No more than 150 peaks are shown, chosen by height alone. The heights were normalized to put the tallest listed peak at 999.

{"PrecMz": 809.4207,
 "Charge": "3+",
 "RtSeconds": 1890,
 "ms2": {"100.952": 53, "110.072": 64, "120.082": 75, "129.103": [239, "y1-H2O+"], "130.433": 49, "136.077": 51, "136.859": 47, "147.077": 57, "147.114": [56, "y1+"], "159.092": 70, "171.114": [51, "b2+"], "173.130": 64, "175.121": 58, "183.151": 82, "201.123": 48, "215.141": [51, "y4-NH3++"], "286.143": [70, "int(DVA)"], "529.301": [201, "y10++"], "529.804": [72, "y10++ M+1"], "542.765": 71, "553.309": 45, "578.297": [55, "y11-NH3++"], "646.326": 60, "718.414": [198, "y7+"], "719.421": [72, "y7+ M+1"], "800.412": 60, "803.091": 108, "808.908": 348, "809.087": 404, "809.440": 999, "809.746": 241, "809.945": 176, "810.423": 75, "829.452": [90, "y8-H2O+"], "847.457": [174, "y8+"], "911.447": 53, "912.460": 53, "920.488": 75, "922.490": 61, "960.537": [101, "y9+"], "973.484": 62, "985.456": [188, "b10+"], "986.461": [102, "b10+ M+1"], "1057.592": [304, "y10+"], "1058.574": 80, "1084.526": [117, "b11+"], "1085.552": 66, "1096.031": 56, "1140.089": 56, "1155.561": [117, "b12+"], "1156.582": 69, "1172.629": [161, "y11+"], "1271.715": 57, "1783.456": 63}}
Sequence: LGTGESPEVDVAVDPLEGTNIVSK, probability 90%
Modifications: none
Molecular formula: C104H172N26O40
Monoisotopic mass: 2425.2224 Da
Precursor error: +7.4 ppm
Backbone bonds with an ion: 10 of 23
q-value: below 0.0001
Residues the ladder does not order: L1-G2, T3-D10, G18-S23

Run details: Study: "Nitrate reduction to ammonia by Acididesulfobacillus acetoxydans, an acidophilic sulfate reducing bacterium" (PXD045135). Organism of origin: Acididesulfobacillus acetoxydans. Recorded for this sample: strain: DSM 29876; material: cells; medium: anoxic basal medium with glycerol and yeast extract; time: mid-exponential phase; treatment: nitrate as electron acceptor (20 mM nitrate). Protease used: trypsin. MS/MS on Orbitrap Exploris 480, fragmentation by HCD.